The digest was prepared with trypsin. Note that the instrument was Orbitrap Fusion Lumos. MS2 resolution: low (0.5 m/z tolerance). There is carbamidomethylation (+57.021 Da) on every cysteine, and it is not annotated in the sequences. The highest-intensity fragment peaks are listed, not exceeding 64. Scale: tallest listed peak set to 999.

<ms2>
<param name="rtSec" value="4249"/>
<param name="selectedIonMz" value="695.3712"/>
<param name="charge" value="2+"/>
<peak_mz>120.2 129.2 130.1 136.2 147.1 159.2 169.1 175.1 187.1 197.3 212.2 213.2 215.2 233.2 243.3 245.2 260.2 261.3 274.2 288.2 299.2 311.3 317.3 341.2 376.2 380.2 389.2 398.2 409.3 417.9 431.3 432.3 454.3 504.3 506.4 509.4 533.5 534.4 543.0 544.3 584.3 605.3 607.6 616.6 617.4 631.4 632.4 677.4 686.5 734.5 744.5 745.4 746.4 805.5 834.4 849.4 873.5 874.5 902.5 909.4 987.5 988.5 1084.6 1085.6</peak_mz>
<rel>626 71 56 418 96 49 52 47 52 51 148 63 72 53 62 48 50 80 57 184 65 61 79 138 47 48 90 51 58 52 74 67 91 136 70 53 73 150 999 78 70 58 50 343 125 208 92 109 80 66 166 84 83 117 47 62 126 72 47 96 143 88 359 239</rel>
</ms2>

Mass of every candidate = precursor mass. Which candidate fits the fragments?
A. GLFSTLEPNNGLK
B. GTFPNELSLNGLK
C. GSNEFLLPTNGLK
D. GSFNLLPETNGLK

GTFPNELSLNGLK, choice B.

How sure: 0.99
Fragment assignments:
147.1 → y_1
260.2 → y_2
317.3 → y_3
431.3 → y_4
544.3 → y_5
631.4 → y_6
744.5 → y_7
873.5 → y_8
987.5 → y_9
1084.6 → y_10
543.0 → y_10^2+
616.6 → y_11^2+
159.2 → b_2
129.2 → y_1-H2O
243.3 → y_2-NH3
299.2 → y_3-H2O
288.2 → b_3-H2O
686.5 → p-H2O^2+
120.2 → imm F
632.4 → y_6 M+1
745.4 → y_7 M+1
874.5 → y_8 M+1
988.5 → y_9 M+1
1085.6 → y_10 M+1